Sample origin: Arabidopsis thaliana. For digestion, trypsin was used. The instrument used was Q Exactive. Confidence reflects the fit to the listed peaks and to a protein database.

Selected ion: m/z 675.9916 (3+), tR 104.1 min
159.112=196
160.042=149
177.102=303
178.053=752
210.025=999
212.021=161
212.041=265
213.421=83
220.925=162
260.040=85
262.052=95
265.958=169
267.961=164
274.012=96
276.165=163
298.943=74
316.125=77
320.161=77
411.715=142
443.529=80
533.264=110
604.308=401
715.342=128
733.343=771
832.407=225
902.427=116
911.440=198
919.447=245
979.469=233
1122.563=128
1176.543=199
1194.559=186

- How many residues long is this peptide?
  A total of 17 residues.

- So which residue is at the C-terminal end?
  Arginine, R.

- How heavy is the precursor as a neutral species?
  2024.953 Da [(m/z − 1.00728) × 3].

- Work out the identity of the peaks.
  276.165 y2, 533.264 y4, 604.308 y5, 733.343 y6, 832.407 y7, 919.447 y8, 1176.543 y10, 911.440 y15²⁺, 979.469 b8, 1194.559 b10, 715.342 y6-H2O, 902.427 y8-NH3, 316.125 b3-NH3, 177.102 a2

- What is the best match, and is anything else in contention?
  1) GFQVRDFEQSVEAQETR (near certain)

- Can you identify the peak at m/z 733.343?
  m/z 733.343 is identified as y6, representing the last 6 residues (EAQETR), charge 1+.

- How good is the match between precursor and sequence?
  Calc. m/z 675.9923, error -1.1 ppm.

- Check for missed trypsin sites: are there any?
  The chain stayed uncut after R5, which makes 1.

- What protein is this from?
  V-type proton ATPase subunit C (VHA-C, Q9SDS7), residues 244 to 260 (not unique: other genes encoding it, 1).